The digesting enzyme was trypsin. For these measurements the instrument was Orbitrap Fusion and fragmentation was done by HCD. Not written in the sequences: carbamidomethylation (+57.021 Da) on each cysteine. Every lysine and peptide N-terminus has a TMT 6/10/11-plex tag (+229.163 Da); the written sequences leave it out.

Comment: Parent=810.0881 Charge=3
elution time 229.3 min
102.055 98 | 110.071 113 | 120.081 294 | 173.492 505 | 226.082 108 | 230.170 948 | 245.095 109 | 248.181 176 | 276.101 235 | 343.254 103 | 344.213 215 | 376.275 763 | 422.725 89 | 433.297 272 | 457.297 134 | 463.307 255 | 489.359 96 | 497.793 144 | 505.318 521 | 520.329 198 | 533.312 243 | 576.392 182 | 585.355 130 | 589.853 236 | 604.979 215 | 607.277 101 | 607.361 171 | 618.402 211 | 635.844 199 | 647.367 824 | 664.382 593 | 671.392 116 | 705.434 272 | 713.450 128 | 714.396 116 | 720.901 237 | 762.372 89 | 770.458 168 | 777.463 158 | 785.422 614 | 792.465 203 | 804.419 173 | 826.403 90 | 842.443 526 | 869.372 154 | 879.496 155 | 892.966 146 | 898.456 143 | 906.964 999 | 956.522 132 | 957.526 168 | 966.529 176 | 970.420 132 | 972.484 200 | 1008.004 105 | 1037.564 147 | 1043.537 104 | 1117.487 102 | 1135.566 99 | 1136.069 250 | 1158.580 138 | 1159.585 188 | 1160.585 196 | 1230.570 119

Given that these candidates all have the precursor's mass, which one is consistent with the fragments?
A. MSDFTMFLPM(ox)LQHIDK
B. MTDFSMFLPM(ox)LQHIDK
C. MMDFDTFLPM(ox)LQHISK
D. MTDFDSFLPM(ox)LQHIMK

Answer: C, MMDFDTFLPM(ox)LQHISK.

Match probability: 99%
Interpreted peaks: 230.170 tag ion; 376.275 y1; 120.081 immonium F; 463.307 y2; 576.392 y3; 804.419 parent-NH3³⁺; 869.372 b5; 970.420 b6; 713.450 y4; 1230.570 b8; 110.071 immonium H; 1117.487 b7; 607.277 b3